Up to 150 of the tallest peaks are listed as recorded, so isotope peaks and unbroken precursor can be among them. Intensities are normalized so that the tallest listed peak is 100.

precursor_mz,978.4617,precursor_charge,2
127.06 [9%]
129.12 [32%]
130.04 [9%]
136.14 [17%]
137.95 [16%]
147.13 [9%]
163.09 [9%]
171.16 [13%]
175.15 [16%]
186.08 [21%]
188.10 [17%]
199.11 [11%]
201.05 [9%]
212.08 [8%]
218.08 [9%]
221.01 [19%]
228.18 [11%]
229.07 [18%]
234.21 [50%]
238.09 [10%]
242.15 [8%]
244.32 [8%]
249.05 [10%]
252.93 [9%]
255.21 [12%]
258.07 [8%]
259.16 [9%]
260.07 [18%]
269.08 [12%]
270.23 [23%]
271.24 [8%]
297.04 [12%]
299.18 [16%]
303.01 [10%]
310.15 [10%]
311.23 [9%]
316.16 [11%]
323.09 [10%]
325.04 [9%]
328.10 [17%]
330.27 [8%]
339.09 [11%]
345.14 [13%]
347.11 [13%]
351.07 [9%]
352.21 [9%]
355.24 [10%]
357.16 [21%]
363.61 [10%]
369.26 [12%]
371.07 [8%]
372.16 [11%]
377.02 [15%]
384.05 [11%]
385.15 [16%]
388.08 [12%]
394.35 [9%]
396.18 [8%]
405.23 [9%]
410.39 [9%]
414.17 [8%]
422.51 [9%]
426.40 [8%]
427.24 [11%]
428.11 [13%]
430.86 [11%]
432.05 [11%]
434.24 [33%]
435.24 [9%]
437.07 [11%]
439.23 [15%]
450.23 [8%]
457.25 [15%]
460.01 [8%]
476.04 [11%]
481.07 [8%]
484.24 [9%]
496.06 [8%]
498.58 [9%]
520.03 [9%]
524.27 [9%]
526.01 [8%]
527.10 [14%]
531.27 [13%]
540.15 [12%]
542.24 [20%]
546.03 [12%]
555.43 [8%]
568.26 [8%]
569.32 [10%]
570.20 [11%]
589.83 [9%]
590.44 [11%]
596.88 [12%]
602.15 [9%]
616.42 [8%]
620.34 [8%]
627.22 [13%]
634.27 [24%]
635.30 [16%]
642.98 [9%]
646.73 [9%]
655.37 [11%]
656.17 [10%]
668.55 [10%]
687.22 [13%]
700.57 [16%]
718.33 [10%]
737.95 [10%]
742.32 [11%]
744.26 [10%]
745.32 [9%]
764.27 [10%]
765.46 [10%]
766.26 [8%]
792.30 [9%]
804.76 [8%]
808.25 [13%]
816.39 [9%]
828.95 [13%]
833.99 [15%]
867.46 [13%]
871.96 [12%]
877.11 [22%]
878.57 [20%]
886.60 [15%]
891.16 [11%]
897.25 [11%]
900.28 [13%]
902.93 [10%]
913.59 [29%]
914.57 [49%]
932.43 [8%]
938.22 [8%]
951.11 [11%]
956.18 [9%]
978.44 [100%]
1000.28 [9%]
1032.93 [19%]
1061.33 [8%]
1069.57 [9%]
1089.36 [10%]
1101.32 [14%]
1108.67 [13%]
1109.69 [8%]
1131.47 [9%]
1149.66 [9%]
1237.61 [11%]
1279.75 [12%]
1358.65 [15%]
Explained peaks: -
Proposed peptide: no confident match
Observed mass: 1954.909 Da

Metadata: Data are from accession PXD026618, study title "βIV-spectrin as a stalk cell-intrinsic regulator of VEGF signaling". The material is from Mus musculus. The sample: material: endothelial cells. Instrument for these spectra: Orbitrap Fusion Lumos. The fragment scans are low resolution (about ±0.5 m/z).